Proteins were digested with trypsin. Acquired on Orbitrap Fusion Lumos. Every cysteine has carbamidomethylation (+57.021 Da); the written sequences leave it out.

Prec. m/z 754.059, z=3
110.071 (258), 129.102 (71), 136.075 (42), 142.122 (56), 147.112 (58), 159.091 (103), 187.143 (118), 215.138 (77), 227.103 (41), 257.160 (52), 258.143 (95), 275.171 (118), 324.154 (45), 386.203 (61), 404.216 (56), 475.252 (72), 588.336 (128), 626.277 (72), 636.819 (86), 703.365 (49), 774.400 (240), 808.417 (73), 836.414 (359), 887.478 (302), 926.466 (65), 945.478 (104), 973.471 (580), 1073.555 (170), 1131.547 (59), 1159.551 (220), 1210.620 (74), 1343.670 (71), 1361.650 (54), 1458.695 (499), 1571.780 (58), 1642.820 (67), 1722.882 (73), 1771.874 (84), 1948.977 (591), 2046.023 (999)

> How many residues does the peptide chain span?
20 residues long.

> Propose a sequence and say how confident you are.
LTPPESQSPLHWLADLAEQK
Confidence: near certain, 99%

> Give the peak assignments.
110.071 imm H; 129.102 y1-H2O; 147.112 y1; 159.091 imm W; 187.143 a2; 215.138 b2; 227.103 int(PE); 257.160 y2-H2O; 258.143 y2-NH3; 275.171 y2; 324.154 int(PPE); 386.203 y3-H2O; 404.216 y3; 475.252 y4; 588.336 y5; 626.277 int(PPESQS); 703.365 y6; 774.400 y7; 887.478 y8; 926.466 y16(2+); 1073.555 y9; 1210.620 y10; 1722.882 y15; 1948.977 y17; 2046.023 y18

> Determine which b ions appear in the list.
b2.

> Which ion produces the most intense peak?
The peak at m/z 2046.023 is assigned to y18, which represents the last 18 residues (PPESQSPLHWLADLAEQK), charge 1+.

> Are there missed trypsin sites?
No missed sites.